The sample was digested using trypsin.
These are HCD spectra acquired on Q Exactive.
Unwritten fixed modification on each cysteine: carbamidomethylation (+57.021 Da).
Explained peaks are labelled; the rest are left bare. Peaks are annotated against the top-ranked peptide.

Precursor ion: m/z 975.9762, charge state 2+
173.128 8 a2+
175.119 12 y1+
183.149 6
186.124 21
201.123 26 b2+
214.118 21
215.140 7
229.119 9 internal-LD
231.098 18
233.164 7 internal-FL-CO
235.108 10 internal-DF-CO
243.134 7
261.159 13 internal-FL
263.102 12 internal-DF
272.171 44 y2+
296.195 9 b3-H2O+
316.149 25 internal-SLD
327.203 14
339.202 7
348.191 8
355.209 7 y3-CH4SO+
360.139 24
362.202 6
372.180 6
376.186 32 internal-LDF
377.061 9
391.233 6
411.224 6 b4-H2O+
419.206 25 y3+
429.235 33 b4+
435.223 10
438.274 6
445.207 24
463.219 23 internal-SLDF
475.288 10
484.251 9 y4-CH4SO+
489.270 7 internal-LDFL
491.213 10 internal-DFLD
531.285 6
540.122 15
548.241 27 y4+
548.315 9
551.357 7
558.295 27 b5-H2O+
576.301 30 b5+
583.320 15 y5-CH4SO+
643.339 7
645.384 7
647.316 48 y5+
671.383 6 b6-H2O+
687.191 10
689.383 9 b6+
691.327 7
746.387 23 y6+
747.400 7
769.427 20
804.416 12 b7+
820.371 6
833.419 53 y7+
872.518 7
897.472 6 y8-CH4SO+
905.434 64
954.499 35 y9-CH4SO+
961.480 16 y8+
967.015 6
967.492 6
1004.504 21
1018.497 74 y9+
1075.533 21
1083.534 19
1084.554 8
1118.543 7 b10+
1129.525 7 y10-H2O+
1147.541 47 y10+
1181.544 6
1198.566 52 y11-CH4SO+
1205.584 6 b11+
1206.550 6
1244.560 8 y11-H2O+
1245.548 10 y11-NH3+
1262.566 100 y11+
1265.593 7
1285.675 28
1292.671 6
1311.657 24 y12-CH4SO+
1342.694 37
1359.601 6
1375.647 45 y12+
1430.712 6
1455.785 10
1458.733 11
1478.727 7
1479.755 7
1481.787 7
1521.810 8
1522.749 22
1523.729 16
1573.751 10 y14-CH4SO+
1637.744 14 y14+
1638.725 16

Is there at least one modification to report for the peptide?
Yes, the peptide bears oxidation on M15.

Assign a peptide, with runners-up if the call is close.
LSLDFLDEGQSVVEM(+15.99)PR (very high)